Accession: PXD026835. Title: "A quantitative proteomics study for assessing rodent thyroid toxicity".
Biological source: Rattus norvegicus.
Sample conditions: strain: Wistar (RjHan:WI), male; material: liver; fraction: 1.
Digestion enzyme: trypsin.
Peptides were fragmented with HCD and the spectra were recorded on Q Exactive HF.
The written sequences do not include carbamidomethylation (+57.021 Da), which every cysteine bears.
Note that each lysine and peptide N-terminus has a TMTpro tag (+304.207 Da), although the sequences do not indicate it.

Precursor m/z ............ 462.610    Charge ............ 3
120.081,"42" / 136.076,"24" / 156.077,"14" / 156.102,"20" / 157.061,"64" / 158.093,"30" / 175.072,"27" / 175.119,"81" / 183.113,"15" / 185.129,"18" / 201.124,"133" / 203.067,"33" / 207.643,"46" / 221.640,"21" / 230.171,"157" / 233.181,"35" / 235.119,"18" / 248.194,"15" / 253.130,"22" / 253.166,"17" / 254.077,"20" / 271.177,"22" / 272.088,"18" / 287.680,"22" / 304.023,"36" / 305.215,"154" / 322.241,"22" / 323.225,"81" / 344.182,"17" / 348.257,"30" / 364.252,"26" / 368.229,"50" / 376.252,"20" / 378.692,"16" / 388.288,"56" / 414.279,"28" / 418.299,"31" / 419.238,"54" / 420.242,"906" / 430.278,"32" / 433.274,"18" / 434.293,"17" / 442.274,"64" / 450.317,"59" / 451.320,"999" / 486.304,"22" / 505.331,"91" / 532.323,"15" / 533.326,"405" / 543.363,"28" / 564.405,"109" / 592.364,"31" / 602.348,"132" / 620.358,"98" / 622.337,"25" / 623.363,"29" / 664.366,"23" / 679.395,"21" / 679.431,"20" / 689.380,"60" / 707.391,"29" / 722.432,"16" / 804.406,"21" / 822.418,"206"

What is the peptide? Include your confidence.
1) DLSSDIK (0.99)

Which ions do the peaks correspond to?
- int SS-H2O, 157.061
- int SS, 175.072
- int LS-H2O, 183.113
- int LS, 201.124
- int SD, 203.067
- tag ion, 305.215
- b1, 420.242
- y1-NH3, 434.293
- y1, 451.320
- a2, 505.331
- b2, 533.326
- y2, 564.405
- a3, 592.364
- b3-H2O, 602.348
- b3, 620.358
- a4, 679.395
- y3, 679.431
- b4-H2O, 689.380
- b4, 707.391
- b5-H2O, 804.406
- b5, 822.418